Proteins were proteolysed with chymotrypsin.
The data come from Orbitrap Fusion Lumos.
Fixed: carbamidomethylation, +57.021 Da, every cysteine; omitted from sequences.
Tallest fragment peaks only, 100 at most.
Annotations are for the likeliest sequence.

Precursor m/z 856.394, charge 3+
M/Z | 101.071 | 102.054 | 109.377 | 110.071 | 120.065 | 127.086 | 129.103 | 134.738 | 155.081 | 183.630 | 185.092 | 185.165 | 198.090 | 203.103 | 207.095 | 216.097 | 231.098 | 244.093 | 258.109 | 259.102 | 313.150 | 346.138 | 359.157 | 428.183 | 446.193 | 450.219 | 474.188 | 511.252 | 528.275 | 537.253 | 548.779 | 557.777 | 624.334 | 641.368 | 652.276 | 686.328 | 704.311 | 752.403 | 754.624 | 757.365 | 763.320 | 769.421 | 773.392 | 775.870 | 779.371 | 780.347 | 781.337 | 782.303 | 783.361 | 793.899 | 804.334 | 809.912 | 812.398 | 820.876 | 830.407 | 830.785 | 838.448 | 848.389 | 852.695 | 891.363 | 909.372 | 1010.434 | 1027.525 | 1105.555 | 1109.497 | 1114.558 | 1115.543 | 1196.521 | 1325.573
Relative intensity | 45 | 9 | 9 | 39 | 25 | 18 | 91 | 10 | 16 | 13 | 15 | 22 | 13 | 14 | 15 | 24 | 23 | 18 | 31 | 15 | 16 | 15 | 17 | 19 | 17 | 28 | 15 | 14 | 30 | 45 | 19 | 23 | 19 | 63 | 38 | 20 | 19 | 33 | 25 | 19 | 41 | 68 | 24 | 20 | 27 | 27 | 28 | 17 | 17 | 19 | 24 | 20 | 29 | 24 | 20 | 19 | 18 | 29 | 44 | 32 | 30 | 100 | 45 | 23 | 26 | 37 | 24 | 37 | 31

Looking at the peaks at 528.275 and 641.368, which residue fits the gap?
A residue mass of 113.084, that of leucine or isoleucine (L/I), matches the observed gap of 113.093.

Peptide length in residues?
It has 24 residues.

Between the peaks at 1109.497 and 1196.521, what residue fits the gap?
Difference 87.024, in line with serine (S) (residue mass 87.032).

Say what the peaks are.
ion	m/z
y1 +T	120.07
y2 +S	207.10
y4 +KD	450.22
y5 +S	537.25
y6 +D	652.28
y7 +Q	780.35
y8 +E	909.37
y9 +T	1010.43
y10 +V	1109.50
y11 +S	1196.52
y12 +E	1325.57
b5	528.28
b6 +L	641.37
b7 +Q	769.42
b10 +SGN	1027.53
b11 +S	1114.56
b11 2+	557.78
b13 2+ +QE	686.33
b15 2+ +SV	779.37
y1-H2O	102.05
y7-NH3	763.32
y8-H2O	891.36
y8-H2O 2+	446.19
b5-NH3	511.25
b6-NH3	624.33
b7-NH3	752.40
b8-H2O	838.45
b11-H2O 2+	548.78
TE-CO internal	203.10
QS internal	216.10
TE internal	231.10
QD internal	244.09
QE internal	258.11
SGN internal	259.10
SGNS internal	346.14
TEQ internal	359.16
Imm-Q	101.07

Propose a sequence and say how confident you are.
KVDNALQSGNSQESVTEQDSKDST (0.99)